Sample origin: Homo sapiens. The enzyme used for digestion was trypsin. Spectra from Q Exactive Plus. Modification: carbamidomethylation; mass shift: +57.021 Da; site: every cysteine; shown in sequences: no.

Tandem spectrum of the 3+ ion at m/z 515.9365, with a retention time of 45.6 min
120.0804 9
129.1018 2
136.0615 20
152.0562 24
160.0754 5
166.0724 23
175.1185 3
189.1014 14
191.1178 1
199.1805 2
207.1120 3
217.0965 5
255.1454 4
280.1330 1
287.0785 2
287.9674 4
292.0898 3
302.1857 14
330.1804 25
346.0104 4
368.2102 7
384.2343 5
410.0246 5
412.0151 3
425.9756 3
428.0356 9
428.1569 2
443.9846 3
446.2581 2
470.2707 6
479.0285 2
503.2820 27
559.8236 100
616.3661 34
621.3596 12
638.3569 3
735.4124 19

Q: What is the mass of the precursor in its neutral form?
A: It comes to 1544.788 Da, via (m/z − 1.00728) × 3.

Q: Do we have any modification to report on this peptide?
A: Yes. To report: phosphorylation on S1.

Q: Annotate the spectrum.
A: y10^2 559.8236, y11^2 616.3661, y9^2 503.2820, b3-98 330.1804, y7 735.4124, Imm-F 120.0804, y7^2 368.2102, y4 470.2707, int(INR) 384.2343, b2-98 217.0965, y2-17 255.1454, y1 175.1185, y6 638.3569, y8^2 446.2581, a2 287.0785, b3 428.1569

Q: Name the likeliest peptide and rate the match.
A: S[Phospho]FIINRPPAPTPR
Match probability: 99%